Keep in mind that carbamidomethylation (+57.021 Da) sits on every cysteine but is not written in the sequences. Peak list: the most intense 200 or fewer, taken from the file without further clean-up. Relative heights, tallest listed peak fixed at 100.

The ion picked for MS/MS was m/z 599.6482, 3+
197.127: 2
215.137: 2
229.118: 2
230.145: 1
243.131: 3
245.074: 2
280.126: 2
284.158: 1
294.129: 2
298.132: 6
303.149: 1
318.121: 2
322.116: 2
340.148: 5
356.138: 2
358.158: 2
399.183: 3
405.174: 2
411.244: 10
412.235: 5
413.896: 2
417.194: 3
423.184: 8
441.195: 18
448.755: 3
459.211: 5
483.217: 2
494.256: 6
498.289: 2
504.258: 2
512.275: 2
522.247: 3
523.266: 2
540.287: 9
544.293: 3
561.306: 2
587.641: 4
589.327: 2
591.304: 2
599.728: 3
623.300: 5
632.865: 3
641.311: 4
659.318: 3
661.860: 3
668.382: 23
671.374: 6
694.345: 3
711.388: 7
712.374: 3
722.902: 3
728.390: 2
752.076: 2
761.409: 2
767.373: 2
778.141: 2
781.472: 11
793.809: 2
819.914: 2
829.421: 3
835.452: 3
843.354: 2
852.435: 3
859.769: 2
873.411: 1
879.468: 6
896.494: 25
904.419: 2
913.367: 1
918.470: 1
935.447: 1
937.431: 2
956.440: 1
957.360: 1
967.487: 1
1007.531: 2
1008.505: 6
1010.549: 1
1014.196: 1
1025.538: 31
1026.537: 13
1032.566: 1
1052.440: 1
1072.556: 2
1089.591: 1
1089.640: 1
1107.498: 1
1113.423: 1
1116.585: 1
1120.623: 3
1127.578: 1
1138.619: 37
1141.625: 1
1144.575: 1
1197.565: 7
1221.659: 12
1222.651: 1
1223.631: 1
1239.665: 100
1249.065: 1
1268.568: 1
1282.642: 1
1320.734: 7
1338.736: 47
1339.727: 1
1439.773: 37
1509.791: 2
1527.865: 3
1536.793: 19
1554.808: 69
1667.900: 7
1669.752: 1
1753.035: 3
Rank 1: ELDTVTLEDIKEHVR
Confidence: confident
Modified residues: none; Formula: C77H129N21O28; Monoisotopic mass: 1795.9316 Da; Error: -4.9 ppm; Explained intensity: 76%; Backbone bonds with an ion: 12 of 14; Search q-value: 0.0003; Taxon: Mus musculus; Residues whose order the peaks leave open: H13-R15
Fragment annotation:
1239.665,y10
1554.808,y13
1338.736,y11
1439.773,y12
1138.619,y9
1025.538,y8
896.494,y7
668.382,y5
1536.793,y13-H2O
441.195,b4-H2O
1026.537,y8 iso1
1221.659,y10-H2O
781.472,y6
411.244,y3
540.287,y4
1667.900,y14
711.388,y12-H2O++
1320.734,y11-H2O
1008.505,y8-NH3
879.468,y7-NH3
459.211,b4
340.148,b3-H2O
641.311,b6-H2O
243.131,b2
659.318,b6
417.194,int(DTVT)
1120.623,y9-H2O
448.755,y7++
523.266,y4-NH3
229.118,int(LD)
561.306,y9-NH3++
1007.531,y8-H2O
245.074,int(ED)
358.158,b3
215.137,a2
504.258,y8-H2O++

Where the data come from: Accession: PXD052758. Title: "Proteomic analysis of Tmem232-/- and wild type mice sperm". The specimen is from Mus musculus. The sample: material: sperm from caudal epididymis; time: 8 weeks old; multiplexed genotypes: Tmem232 knockout and wild type. Proteins were proteolysed with trypsin. Tandem mass spectra were obtained on timsTOF Pro. Processing: isotope clusters collapsed and converted to charge 1; other peaks left as measured.